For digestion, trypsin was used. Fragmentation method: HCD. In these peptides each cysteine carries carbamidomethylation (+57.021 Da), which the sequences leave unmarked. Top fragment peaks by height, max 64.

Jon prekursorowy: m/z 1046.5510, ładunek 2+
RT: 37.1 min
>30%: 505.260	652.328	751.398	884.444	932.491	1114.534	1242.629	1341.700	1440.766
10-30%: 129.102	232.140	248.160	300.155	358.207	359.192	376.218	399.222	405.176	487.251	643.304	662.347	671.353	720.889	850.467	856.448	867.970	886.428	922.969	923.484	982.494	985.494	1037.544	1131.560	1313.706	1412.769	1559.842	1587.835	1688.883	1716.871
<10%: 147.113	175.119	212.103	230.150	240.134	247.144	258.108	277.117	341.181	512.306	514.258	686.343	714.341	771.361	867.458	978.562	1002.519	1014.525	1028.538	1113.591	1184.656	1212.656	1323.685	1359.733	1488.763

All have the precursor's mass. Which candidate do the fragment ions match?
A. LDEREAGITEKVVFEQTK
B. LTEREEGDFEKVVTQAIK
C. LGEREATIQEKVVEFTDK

Answer: A (LDEREAGITEKVVFEQTK). How many b and y ions match? 25 for A, 1 for B and 2 for C.

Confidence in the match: confident, 99%
Fragment ions: 147.113 y1+, 248.160 y2+, 376.218 y3+, 505.260 y4+, 652.328 y5+, 751.398 y6+, 850.467 y7+, 978.562 y8+, 867.970 y15++, 932.491 y16++, 514.258 b4+, 643.304 b5+, 714.341 b6+, 771.361 b7+, 884.444 b8+, 985.494 b9+, 1114.534 b10+, 1242.629 b11+, 1341.700 b12+, 671.353 b12++, 1440.766 b13+, 720.889 b13++, 1587.835 b14+, 1716.871 b15+, 922.969 b16++, 129.102 y1-H2O+, 230.150 y2-H2O+, 358.207 y3-H2O+, 359.192 y3-NH3+, 487.251 y4-H2O+, 923.484 y16-H2O++, 1323.685 b12-H2O+, 662.347 b12-H2O++, 686.343 a6+, 856.448 a8+, 1313.706 a12+, 1412.769 a13+, 1559.842 a14+, 1688.883 a15+, 1037.544 parent-H2O++, 247.144 internal VF, 258.108 internal EQ, 277.117 internal FE, 405.176 internal FEQ